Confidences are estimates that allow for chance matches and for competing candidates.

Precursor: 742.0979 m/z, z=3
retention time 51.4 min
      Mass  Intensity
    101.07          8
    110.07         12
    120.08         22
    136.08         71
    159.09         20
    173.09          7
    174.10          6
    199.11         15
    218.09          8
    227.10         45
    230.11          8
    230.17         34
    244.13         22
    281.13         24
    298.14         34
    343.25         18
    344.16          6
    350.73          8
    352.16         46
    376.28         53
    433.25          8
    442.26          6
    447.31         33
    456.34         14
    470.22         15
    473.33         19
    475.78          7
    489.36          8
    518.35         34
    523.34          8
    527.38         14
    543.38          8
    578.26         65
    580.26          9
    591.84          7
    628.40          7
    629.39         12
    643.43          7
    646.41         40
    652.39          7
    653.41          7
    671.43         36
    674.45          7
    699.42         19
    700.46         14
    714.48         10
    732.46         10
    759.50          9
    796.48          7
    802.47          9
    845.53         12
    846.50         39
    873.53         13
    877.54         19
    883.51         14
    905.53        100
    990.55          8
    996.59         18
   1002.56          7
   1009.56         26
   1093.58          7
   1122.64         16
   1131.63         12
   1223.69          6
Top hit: [+229.1629]-ALLFGDYLTQNIQAAK[+229.1629]
Confidence: almost certain
Elemental formula: C97[13C]8H168N22[15N]2O28
Mass error: +2.2 ppm
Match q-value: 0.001
Explained peaks: 101.07 imm. Q, 120.08 imm. F, 136.08 imm. Y, 230.17 tag ion, 344.16 int TQN, 376.28 y1, 447.31 y2, 518.35 y3, 527.38 b3, 628.40 y4-H2O, 629.39 y4-NH3, 646.41 y4, 674.45 b4, 759.50 y5, 846.50 b6, 1009.56 b7, 1122.64 b8, 1223.69 b9

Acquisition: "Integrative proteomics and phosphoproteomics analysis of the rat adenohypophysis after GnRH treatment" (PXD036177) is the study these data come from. Material from Rattus norvegicus was analysed. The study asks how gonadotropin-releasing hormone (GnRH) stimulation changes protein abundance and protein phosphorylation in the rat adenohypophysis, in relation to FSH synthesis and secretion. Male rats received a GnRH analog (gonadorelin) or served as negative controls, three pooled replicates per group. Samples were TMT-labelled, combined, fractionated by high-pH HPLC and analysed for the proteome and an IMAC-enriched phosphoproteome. Recorded for this sample: material: adenohypophysis; multiplexed conditions: negative control and GnRH (gonadorelin) treated. Protein digestion was performed with trypsin. Data were collected with HCD fragmentation on Q Exactive HF.